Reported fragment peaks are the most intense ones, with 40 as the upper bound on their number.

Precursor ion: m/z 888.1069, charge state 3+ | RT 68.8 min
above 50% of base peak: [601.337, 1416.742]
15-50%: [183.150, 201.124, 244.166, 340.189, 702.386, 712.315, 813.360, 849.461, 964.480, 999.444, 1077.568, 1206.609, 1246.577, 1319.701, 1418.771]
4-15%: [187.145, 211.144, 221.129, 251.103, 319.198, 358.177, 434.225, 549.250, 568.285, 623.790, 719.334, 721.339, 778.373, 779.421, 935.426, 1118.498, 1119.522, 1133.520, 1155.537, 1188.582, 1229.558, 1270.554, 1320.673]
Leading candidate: ISYNKDGPENQPIEIDFTPPYPK (firm)
PTMs: none
Formula: C122H180N28O39
Precursor error: +1.0 ppm
Matched intensity: 67%
Backbone bonds with an ion: 12 of 22
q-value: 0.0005
Source protein: Lysine--tRNA ligase (PF3D7_1350100, Q8IDJ8)
Location: 378-400
Species: Plasmodium falciparum
Fragment annotation: 183.150 PI-CO internal, 201.124 b2, 211.144 PI internal, 244.166 y2, 251.103 SY internal, 340.189 PIE internal, 358.177 PPY internal, 601.337 y5, 623.790 b11++, 702.386 y6, 778.373 b7, 849.461 y7, 964.480 y8, 1077.568 y9, 1118.498 b10, 1188.582 y10-H2O, 1206.609 y10, 1229.558 b11-NH3, 1246.577 b11, 1319.701 y11, 1416.742 y12

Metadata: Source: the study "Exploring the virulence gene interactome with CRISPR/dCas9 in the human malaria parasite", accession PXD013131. Source species: Plasmodium falciparum 3D7. Formaldehyde cross-linked ring-stage parasites, nuclear chromatin sonicated, anti-HA immunoprecipitation of dCas9-3HA, on-bead trypsin/LysC digestion, C18 StageTip desalting; nanoLC-MS/MS data-dependent label-free on Q Exactive HF-X. The sample: strain: 3D7. Digestion of the proteins employed trypsin. Spectra were acquired by HCD fragmentation; the instrument was Q Exactive HF-X.